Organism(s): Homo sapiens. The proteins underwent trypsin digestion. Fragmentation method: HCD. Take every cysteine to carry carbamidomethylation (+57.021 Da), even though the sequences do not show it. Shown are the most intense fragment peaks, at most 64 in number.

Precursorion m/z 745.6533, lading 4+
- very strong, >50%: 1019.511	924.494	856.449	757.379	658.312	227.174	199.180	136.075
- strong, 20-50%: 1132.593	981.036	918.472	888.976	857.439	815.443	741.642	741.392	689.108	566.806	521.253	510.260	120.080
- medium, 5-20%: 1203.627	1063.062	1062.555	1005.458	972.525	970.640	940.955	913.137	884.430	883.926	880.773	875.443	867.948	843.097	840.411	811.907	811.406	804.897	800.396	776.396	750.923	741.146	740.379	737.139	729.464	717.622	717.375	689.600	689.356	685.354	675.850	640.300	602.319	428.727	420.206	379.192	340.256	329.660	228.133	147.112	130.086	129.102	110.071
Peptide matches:
  LLLNKFKIENSAEEFALYVVHTSGEK (prob. 90%)
Monoisotopic mass: 2978.5753 Da
Mass error: +2.9 ppm
Intensity explained: 90%
Cleavages seen: 20 of 25
Protein match: Ras association domain-containing protein 2 (RASSF2, P50749)
Protein positions: 207-232
Protein's organism: Homo sapiens
Measured neutral mass: 2978.584 Da
Order taken from the database: N4-F6, K7-I8, S23-E25
Fragment annotation: 147.112 y(1) | 420.206 y(4) | 521.253 y(5) | 658.312 y(6) | 329.660 y(6)++ | 757.379 y(7) | 379.192 y(7)++ | 856.449 y(8) | 428.727 y(8)++ | 1019.511 y(9) | 510.260 y(9)++ | 1132.593 y(10) | 566.806 y(10)++ | 1203.627 y(11) | 602.319 y(11)++ | 675.850 y(12)++ | 740.379 y(13)++ | 804.897 y(14)++ | 840.411 y(15)++ | 883.926 y(16)++ | 940.955 y(17)++ | 1005.458 y(18)++ | 880.773 y(23)+++ | 918.472 y(24)+++ | 689.108 y(24)++++ | 717.375 y(25)++++ | 227.174 b(2) | 340.256 b(3) | 729.464 b(6) | 970.640 b(8) | 750.923 b(13)++ | 815.443 b(14)++ | 888.976 b(15)++ | 924.494 b(16)++ | 981.036 b(17)++ | 1062.555 b(18)++ | 129.102 y(1)-H2O | 130.086 y(1)-NH3 | 640.300 y(6)-H2O | 972.525 b(17)-NH3++ | 199.180 a(2) | 741.146 precursor-H2O++++ | 741.392 precursor-NH3++++ | 228.133 internal LN | 110.071 Imm-H | 120.080 Imm-F | 136.075 Imm-Y | 689.356 y(24)++++ isotope | 717.622 y(25)++++ isotope | 741.642 precursor-NH3++++ isotope | 884.430 y(16)++ isotope | 1063.062 b(18)++ isotope